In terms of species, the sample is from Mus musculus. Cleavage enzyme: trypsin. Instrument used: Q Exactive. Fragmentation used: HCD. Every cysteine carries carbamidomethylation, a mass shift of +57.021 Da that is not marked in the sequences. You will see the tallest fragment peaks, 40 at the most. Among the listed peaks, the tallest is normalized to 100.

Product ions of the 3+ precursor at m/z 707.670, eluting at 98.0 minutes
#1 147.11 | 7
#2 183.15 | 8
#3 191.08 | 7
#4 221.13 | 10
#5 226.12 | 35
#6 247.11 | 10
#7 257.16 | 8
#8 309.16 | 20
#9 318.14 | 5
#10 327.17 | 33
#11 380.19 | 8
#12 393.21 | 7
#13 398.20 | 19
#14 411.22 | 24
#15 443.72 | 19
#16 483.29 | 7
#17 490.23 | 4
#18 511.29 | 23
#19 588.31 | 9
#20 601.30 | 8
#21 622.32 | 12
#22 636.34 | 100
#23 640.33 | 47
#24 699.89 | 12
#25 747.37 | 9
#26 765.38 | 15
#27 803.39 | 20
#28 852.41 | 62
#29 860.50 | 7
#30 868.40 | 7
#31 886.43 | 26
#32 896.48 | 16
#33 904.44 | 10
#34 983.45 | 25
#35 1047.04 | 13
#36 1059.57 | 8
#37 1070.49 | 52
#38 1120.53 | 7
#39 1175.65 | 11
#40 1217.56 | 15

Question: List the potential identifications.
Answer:
1) PQTALEYTFSMSEPQTYK (99%)

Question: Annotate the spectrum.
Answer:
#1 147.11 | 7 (y1)
#2 183.15 | 8 (n/a)
#3 191.08 | 7 (n/a)
#4 221.13 | 10 (n/a)
#5 226.12 | 35 (b2)
#6 247.11 | 10 (n/a)
#7 257.16 | 8 (n/a)
#8 309.16 | 20 (b3-H2O)
#9 318.14 | 5 (n/a)
#10 327.17 | 33 (b3)
#11 380.19 | 8 (b4-H2O)
#12 393.21 | 7 (y3-H2O)
#13 398.20 | 19 (b4)
#14 411.22 | 24 (y3)
#15 443.72 | 19 (n/a)
#16 483.29 | 7 (a5)
#17 490.23 | 4 (internal-PQTY)
#18 511.29 | 23 (b5)
#19 588.31 | 9 (n/a)
#20 601.30 | 8 (n/a)
#21 622.32 | 12 (b6-H2O)
#22 636.34 | 100 (y5)
#23 640.33 | 47 (b6)
#24 699.89 | 12 (n/a)
#25 747.37 | 9 (y6-H2O)
#26 765.38 | 15 (y6)
#27 803.39 | 20 (b7)
#28 852.41 | 62 (y7)
#29 860.50 | 7 (n/a)
#30 868.40 | 7 (n/a)
#31 886.43 | 26 (b8-H2O)
#32 896.48 | 16 (n/a)
#33 904.44 | 10 (b8)
#34 983.45 | 25 (y8)
#35 1047.04 | 13 (n/a)
#36 1059.57 | 8 (n/a)
#37 1070.49 | 52 (y9)
#38 1120.53 | 7 (b10-H2O)
#39 1175.65 | 11 (n/a)
#40 1217.56 | 15 (y10)